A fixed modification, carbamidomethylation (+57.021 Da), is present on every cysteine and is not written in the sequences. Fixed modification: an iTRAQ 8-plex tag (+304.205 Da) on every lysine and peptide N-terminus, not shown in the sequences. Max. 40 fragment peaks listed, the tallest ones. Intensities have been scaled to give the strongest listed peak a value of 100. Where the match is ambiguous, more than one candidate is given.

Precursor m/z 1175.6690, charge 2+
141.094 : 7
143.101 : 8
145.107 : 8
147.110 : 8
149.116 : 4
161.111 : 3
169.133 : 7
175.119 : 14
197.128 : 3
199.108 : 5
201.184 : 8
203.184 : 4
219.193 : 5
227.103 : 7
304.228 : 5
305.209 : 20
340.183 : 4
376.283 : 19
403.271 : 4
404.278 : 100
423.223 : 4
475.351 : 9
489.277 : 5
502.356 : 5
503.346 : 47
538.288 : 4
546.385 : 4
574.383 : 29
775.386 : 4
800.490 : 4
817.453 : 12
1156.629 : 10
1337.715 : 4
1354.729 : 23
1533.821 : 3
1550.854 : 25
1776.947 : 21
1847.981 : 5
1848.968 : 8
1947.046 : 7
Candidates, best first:
1. VVAPEPVPTPLESLQSQVR: 99%
PTMs: only the fixed ones
Elemental formula: C98[13C]7H176N27[15N]O32
Theoretical neutral mass: 2349.3211 Da
Cleavages seen: 9 of 18
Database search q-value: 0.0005
Protein: SAP domain-containing protein (PHATRDRAFT_43037, B7FQE7)
Location: 472-490
Species: Phaeodactylum tricornutum
Fragment assignments:
internal PV-CO	169.133
y1	175.119
internal PV	197.128
internal PT	199.108
internal PE	227.103
internal PLE	340.183
a1	376.283
b1	404.278
internal PEPV	423.223
a2	475.351
y4	489.277
b2	503.346
internal PTPLE	538.288
a3	546.385
b3	574.383
b5	800.490
y7	817.453
y10	1156.629
y12-NH3	1337.715
y12	1354.729
y14-NH3	1533.821
y14	1550.854
y16	1776.947
y17	1847.981
y18	1947.046

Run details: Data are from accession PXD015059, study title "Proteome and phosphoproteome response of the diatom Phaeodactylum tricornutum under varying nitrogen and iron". This sample is of Phaeodactylum tricornutum origin. Sample details: material: cells. The peptides come from proteins digested with trypsin. Measured on LTQ Orbitrap Velos.